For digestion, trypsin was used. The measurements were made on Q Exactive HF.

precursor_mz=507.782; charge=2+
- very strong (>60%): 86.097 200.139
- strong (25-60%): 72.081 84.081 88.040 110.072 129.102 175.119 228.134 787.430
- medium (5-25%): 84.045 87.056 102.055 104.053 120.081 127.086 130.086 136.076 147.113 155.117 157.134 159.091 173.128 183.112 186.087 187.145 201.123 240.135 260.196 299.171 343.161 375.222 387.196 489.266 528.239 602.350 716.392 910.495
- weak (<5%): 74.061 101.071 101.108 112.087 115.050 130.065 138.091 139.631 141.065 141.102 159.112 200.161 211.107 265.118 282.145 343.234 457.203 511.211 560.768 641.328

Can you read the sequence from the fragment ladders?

The neutral mass of the precursor (m/z 507.782, 2+) is 1013.549 Da.

y series, reading in from the C-terminus, initial value water plus a proton (19.018):
y1 147.113: +128.095 = K
y2 260.196: +113.083 = L/I
y3 375.222: +115.026 = D
y4 489.266: +114.044 = N
y5 602.350: +113.084 = L/I
y6 716.392: +114.042 = N
y7 787.430: +71.038 = A
Remainder from the last y ion to MH+: 227.13 = a gap consistent with A + R, or L/I + N, or Q + V

b ladder as read from the N-terminus, with a proton (1.007) as the base:
b2 228.134: +227.127 = a gap consistent with A + R, or L/I + N, or Q + V
b3 299.171: +71.037 = A

Reading, N- to C-terminus: {227.127}ANLNDLK (unresolved stretches are given as masses). Leu and Ile weigh the same, so both are written L.

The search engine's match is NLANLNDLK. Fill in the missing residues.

NL accounts for the 227.127 gap (calc. 227.127).
The peptide's calculated mass is 1013.551 Da.

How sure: 99%
Ions assigned: 84.081 = imm. K-NH3 | 86.097 = imm. L/I | 87.056 = a1 | 88.040 = imm. D | 101.108 = imm. K | 129.102 = y1-H2O | 130.086 = y1-NH3 | 147.113 = y1 | 186.087 = int(AN) | 200.139 = a2 | 211.107 = b2-NH3 | 228.134 = b2 | 260.196 = y2 | 282.145 = b3-NH3 | 299.171 = b3 | 343.161 = int(LND) | 375.222 = y3 | 457.203 = int(NLND) | 489.266 = y4 | 602.350 = y5 | 716.392 = y6 | 787.430 = y7